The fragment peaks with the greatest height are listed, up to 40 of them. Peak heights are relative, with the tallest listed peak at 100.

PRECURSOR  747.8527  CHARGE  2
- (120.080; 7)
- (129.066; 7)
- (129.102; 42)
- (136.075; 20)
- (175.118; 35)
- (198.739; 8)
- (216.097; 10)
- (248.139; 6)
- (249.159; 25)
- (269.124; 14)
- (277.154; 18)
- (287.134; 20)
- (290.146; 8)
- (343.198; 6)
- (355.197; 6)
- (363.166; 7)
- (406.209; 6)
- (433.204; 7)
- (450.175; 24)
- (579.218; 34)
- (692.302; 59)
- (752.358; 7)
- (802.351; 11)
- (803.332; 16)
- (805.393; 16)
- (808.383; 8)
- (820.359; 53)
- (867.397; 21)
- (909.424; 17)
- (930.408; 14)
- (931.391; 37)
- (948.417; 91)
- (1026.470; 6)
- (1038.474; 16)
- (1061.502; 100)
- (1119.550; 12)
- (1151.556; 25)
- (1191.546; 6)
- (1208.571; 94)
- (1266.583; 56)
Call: ASQFLQQLEC[+57.0215]DR 99%
Theoretical neutral mass: 1493.6933 Da
Backbone bonds with an ion: 9 of 11
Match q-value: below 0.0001
From protein: Putative gelsolin (G4VIJ1)
Residues: 221-232
Taxon: Schistosoma mansoni
Fragment matches:
120.080 Imm-F
175.118 y1
216.097 int SQ
269.124 b3-H2O
287.134 b3
290.146 y2
363.166 int SQF
450.175 y3
579.218 y4
692.302 y5
802.351 y6-H2O
803.332 y6-NH3
820.359 y6
930.408 y7-H2O
931.391 y7-NH3
948.417 y7
1061.502 y8
1191.546 y9-NH3
1208.571 y9

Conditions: The sample was prepared from Schistosoma mansoni. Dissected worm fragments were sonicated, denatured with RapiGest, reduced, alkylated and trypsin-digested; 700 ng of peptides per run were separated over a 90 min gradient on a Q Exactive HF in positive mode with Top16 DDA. Recorded for this sample: material: esophageal fragment of adult worm; time: adult, 45 days after mouse infection. The enzyme used for digestion was trypsin. The measurements were made on Q Exactive HF.